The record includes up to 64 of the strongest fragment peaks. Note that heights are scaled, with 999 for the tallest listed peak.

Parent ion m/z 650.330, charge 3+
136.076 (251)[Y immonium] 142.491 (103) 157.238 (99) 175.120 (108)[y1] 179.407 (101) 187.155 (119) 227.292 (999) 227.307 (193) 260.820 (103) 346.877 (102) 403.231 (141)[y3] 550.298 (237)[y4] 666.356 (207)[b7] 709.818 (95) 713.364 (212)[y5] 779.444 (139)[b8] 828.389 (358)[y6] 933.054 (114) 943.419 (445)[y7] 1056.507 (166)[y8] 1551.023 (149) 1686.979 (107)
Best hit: NPLNLGGINLDDYFVER
Chance of being right: 99%
Elemental formula: C87H133N23O28
Calculated mass: 1947.9690 Da
Bond coverage: 9 of 16

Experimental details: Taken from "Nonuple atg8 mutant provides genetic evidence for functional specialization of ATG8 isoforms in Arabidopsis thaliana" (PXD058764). Sample species: Arabidopsis thaliana. The sample: strain: Col-0; material: seedlings, 7-day-old; extract: streptavidin pull-down of biotinylated proteins, on-bead trypsin digest. Proteolysis was carried out with trypsin. Fragmentation by HCD; spectra measured on Orbitrap Exploris 480.